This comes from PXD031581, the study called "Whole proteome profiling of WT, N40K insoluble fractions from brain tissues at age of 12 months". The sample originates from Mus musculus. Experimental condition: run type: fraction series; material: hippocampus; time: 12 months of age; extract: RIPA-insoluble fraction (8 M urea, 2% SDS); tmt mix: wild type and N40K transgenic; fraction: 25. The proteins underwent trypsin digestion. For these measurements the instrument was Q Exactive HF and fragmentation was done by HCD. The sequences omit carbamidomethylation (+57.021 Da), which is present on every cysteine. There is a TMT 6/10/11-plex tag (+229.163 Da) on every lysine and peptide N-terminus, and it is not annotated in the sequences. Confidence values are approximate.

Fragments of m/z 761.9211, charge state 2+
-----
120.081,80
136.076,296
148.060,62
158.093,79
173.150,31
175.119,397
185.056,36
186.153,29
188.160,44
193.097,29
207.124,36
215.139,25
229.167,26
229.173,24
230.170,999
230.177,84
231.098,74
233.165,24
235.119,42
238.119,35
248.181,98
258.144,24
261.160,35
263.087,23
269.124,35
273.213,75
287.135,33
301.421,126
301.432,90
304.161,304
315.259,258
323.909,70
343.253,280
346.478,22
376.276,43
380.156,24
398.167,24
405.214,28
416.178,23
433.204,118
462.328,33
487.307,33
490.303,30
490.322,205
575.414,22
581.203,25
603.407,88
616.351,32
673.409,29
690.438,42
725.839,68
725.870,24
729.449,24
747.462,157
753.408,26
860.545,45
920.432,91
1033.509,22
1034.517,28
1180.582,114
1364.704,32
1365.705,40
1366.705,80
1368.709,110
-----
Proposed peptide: IFLSGITEEER, 0.99
Calculated monoisotopic mass: 1521.8242 Da | Precursor error: +2.3 ppm | Cleavages seen: 9 of 10 | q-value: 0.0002
What each peak is:
230.170,intact tag
175.119,y1
304.161,y2
343.253,b1
315.259,a1
490.322,b2
747.462,b5
433.204,y3
1180.582,y10
920.432,y8
603.407,b3
120.081,Imm-F
158.093,y1-NH3
231.098,internal TE
860.545,b6
690.438,b4
261.160,internal FL
462.328,a2
287.135,y2-NH3
1034.517,y9 isotope
405.214,internal FLSG
753.408,prec-NH3++
215.139,internal IT
729.449,b5-H2O
258.144,internal LSG
233.165,internal FL-CO
416.178,y3-NH3
575.414,a3
1033.509,y9